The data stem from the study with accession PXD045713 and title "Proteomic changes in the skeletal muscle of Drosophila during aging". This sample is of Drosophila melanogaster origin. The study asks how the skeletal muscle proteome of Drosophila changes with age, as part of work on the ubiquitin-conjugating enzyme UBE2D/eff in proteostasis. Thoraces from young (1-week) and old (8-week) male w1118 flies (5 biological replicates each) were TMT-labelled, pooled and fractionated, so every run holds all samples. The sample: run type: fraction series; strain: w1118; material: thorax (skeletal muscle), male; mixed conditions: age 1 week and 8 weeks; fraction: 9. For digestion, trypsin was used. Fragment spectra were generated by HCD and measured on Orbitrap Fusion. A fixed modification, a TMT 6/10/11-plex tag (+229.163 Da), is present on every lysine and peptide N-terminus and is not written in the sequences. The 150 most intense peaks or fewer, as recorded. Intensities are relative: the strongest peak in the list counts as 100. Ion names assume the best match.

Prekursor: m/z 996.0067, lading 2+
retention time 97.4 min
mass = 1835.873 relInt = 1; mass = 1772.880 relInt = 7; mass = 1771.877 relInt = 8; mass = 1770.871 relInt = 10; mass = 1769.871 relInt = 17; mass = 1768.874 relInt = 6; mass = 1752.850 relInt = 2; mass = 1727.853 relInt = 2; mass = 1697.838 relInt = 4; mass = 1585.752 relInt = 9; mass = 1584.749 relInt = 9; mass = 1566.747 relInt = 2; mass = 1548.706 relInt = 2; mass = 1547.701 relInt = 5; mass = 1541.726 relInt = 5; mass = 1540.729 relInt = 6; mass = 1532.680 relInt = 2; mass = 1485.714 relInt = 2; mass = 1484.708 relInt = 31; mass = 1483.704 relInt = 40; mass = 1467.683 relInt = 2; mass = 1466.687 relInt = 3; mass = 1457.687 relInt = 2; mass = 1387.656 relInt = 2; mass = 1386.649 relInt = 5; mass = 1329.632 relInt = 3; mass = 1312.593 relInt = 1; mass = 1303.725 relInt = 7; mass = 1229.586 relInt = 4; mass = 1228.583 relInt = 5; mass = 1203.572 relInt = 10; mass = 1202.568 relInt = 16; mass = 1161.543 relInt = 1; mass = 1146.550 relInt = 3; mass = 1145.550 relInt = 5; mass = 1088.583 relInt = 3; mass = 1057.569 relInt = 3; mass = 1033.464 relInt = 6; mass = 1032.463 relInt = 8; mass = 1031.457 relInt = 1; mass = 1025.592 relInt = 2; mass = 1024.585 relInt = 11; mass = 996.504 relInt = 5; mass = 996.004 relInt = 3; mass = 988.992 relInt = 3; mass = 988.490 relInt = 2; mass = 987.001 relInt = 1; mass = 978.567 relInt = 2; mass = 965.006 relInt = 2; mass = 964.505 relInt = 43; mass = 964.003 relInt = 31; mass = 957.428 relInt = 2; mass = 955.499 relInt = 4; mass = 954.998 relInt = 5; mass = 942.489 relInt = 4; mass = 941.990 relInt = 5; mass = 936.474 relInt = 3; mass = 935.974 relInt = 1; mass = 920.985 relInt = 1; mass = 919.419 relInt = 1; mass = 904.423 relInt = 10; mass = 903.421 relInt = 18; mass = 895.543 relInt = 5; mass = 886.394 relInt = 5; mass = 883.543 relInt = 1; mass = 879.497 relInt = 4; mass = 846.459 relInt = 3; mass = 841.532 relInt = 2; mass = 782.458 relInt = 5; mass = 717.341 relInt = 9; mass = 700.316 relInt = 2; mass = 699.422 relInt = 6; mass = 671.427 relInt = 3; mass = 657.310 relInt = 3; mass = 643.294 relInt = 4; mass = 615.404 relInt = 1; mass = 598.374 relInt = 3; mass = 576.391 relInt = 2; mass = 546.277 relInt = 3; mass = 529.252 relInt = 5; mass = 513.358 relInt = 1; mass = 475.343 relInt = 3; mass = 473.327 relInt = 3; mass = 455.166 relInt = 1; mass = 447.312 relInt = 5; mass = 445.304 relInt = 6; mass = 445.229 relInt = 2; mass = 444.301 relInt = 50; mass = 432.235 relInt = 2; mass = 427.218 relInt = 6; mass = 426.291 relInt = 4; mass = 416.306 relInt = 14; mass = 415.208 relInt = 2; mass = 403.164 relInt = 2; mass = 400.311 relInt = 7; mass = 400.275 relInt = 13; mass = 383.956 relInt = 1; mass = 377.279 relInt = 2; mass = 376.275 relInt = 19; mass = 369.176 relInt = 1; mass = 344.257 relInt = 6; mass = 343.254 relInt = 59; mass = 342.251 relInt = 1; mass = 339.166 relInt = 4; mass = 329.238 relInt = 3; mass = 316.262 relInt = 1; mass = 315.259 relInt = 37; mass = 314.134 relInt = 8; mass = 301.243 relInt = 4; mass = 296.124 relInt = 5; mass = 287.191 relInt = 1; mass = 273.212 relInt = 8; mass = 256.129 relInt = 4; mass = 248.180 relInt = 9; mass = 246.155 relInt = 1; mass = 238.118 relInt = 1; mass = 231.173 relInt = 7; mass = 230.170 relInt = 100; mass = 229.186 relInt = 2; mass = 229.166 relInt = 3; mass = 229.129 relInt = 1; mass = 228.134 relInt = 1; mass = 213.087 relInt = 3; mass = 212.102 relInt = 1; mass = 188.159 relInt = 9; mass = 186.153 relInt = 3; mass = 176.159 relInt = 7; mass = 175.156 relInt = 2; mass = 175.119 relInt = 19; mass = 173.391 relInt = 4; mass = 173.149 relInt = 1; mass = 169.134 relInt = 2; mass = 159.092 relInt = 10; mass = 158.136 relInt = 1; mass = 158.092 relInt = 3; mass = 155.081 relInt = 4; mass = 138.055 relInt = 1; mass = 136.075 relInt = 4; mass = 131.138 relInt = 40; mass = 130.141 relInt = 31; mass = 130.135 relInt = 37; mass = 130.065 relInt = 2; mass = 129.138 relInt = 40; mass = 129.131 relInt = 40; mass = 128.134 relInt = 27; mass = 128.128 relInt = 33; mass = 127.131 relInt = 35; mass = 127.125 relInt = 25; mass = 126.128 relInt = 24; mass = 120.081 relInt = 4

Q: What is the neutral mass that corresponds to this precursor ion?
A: Evaluating 2 × (m/z − 1.00728) gives 1989.999 Da.

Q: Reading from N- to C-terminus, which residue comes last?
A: R = arginine.

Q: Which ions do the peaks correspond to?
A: y1 +R (175.119), y2 +A (246.155), y3 +W (432.235), y4 +N (546.277), y6 +GN (717.341), y7 +W (903.421), y8 +E (1032.463), y9 +I (1145.550), y13 (1547.701), b1 +L (343.254), b2 +T (444.301), b4 +PG (598.374), b5 +T (699.422), b6 +M(ox) (846.459), b8 +IE (1088.583), y1-NH3 (158.092), y2-NH3 (229.129), y3-NH3 (415.208), y4-NH3 (529.252), y5-NH3 (643.294), y6-NH3 (700.316), y7-NH3 (886.394), y10-CH4SO (1228.583), y11-CH4SO (1329.632), y12-CH4SO (1386.649), y13-CH4SO (1483.704), y14-CH4SO (1584.749), b2-H2O (426.291), b6-CH4SO (782.458), b7-CH4SO (895.543), b8-CH4SO (1024.585), a1 (315.259), a2 (416.306), a3 (513.358), a5 (671.427), precursor-CH4SO²⁺ (964.003), precursor-H2O²⁺ (987.001), precursor²⁺ (996.004), internal TPG-H2O (238.118), internal TPG (256.129), internal PGTM(ox) (403.164), W immonium (159.092), tag ion (230.170), reporter ion (126.128), reporter ion (127.125), reporter ion (127.131), reporter ion (128.128), reporter ion (128.134), reporter ion (129.131), reporter ion (129.138), reporter ion (130.135), reporter ion (130.141), reporter ion (131.138), tag ion isotope (231.173), a1 isotope (316.262), b1 isotope (344.257), b2 isotope (445.304), y7 isotope (904.423), precursor-CH4SO²⁺ isotope (964.505), precursor-CH4SO²⁺ 2nd isotope (965.006), precursor²⁺ isotope (996.504), b8-CH4SO isotope (1025.592), y8 isotope (1033.464), y9 isotope (1146.550), y10-CH4SO isotope (1229.586), y12-CH4SO isotope (1387.656), y13-CH4SO isotope (1484.708), y13-CH4SO 2nd isotope (1485.714), y13 isotope (1548.706), y14-CH4SO isotope (1585.752)

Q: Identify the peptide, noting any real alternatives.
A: LTPGTM(ox)IEWGNNWAR
Reliability: very strong, 99%

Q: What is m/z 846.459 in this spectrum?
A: That's b6 at m/z 846.459, in other words the first 6 residues (LTPGTM), charge 1+.